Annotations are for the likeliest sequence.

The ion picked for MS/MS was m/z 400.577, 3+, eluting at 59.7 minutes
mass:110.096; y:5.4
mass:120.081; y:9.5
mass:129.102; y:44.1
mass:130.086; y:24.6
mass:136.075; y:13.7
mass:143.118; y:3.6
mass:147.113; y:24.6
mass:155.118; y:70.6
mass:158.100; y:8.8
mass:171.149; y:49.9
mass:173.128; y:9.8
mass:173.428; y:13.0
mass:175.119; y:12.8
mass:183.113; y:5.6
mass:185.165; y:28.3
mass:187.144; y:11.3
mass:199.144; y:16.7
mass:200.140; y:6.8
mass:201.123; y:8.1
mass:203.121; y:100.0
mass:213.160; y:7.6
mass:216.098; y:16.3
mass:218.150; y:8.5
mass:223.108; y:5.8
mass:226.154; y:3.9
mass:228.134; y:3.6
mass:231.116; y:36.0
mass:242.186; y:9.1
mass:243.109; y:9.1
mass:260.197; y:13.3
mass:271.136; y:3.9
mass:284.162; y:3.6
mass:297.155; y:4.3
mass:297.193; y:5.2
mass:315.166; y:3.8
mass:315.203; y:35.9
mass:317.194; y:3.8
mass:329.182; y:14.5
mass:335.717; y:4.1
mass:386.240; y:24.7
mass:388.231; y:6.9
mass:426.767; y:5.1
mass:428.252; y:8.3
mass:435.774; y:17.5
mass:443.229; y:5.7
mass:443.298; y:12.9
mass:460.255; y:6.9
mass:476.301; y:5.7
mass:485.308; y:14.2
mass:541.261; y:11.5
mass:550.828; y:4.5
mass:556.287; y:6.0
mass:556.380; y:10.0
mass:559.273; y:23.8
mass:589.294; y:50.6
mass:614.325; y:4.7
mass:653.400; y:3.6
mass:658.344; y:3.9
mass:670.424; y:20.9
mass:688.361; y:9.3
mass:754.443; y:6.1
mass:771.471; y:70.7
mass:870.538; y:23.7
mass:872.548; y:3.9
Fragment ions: 147.11 y1 | 218.15 y2 | 315.20 y3 | 443.30 y4 | 556.38 y5 | 670.42 y6 | 335.72 y6²⁺ | 771.47 y7 | 386.24 y7²⁺ | 870.54 y8 | 435.77 y8²⁺ | 485.31 y9²⁺ | 550.83 y10²⁺ | 231.12 b2 | 129.10 y1-H2O | 130.09 y1-NH3 | 200.14 y2-H2O | 201.12 y2-NH3 | 297.19 y3-H2O | 653.40 y6-NH3 | 754.44 y7-NH3 | 426.77 y8-H2O²⁺ | 476.30 y9-H2O²⁺ | 203.12 a2 | 171.15 VV-CO internal | 199.14 VV internal | 216.10 TN internal | 226.15 KP internal | 228.13 NL internal | 242.19 LK internal | 297.16 VTN-H2O internal | 315.17 VTN internal | 329.18 TNL internal | 428.25 VTNL internal
Possible sequences: {"VMVVTNLKPAK": "99%"}
PTMs: none; Order taken from the database: none

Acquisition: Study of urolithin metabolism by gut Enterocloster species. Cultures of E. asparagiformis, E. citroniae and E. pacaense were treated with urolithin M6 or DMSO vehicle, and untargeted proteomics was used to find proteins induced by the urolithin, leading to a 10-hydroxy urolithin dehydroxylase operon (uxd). Proteins were digested with trypsin. MS/MS acquired on Orbitrap Fusion.